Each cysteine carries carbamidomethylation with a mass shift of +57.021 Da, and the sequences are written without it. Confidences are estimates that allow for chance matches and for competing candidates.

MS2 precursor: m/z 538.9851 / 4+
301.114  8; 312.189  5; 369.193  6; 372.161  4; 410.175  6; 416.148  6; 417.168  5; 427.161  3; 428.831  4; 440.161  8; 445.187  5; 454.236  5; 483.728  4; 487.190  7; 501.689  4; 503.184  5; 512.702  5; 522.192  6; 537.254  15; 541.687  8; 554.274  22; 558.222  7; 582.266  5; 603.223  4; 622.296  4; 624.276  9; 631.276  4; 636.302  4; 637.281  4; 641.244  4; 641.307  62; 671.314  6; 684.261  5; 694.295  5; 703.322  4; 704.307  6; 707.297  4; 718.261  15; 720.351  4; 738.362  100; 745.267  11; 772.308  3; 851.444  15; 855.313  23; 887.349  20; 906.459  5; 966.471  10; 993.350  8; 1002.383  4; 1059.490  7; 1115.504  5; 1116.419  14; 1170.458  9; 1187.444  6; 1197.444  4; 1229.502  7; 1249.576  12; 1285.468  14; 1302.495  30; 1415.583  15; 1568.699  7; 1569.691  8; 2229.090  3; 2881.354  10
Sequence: DANFHCAAHYDLPSGQHGR
Estimated confidence: very high
Not ruled out: none in contention
Theoretical neutral mass: 2151.9293 Da | Error: -8.4 ppm | Bonds covered: 11 of 18 | Protein's organism: Mus musculus | Residues the ladder does not order: D1-N3, F4-H5, G15-Q16, H17-R19
Assignments:
301.114  b(3)
369.193  y(3)
410.175  SGQH internal
487.190  AHYD internal
512.702  b(9)^2+
537.254  y(5)-NH3
554.274  y(5)
624.276  y(6)-NH3
641.307  y(6)
720.351  y(7)-H2O
738.362  y(7)
745.267  b(6)
851.444  y(8)
887.349  b(8)
966.471  y(9)
1170.458  b(10)-NH3
1249.576  y(11)-NH3
1285.468  b(11)-NH3
1302.495  b(11)
1415.583  b(12)
1568.699  y(14)
1569.691  y(14) isotope

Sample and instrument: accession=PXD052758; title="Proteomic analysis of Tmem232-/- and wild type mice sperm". The sample material stems from Mus musculus. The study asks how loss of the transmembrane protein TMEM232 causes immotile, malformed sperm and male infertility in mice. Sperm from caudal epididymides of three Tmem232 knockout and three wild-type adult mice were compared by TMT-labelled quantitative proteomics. Experimental condition: material: sperm from caudal epididymis; time: 8 weeks old; multiplexed genotypes: Tmem232 knockout and wild type. Proteins were digested with trypsin. The instrument used was timsTOF Pro. Fragment m/z values are singly charged equivalents where a charge could be assigned, and as recorded otherwise.